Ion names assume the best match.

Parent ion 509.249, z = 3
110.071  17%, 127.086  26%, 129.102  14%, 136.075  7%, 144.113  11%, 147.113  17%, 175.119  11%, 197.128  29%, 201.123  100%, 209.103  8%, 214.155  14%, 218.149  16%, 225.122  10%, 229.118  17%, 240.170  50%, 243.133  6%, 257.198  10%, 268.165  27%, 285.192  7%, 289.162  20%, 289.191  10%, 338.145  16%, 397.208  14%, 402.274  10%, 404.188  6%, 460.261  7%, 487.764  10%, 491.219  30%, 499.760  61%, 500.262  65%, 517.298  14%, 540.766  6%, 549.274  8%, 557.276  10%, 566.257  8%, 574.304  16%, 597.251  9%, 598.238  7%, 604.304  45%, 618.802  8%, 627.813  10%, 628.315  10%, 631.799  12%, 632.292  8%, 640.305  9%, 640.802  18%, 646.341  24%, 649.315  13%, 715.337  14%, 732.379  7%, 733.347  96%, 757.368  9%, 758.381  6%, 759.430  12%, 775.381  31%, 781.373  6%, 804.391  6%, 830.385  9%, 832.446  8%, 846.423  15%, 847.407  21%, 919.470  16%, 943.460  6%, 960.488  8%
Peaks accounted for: y1 = 175.12; y2 = 289.16; y3 = 460.26; y4 = 574.30; y6 = 732.38; y7 = 847.41; y8 = 960.49; y9++ = 549.27; y11++ = 649.32; b2 = 229.12; b5 = 566.26; y4-NH3 = 557.28; y5-NH3 = 628.32; y8-NH3 = 943.46; y9-NH3++ = 540.77; y11-H2O++ = 640.31; y11-NH3++ = 640.80; a2 = 201.12; int EAH = 338.15; immonium H = 110.07
Sequence: DLEAHIDSANK[Carbamyl]NR (prob. 0.90)
Modifications: carbamylation on K11
Molecular formula: C61H100N22O24
Calculated monoisotopic mass: 1524.7281 Da
Explained intensity: 29%
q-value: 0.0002
From protein: Myosin-9 (MYH9, P35579)
Protein's organism: Homo sapiens
Precursor neutral mass: 1524.725 Da

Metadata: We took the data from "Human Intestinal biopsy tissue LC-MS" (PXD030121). Taxon: Homo sapiens. Conditions of this sample: material: colon biopsy tissue; clinical group: severe ulcerative colitis; treatment: none (no infliximab history). Proteins were subjected to digestion with trypsin. Run on Orbitrap Exploris 480, fragmented with HCD.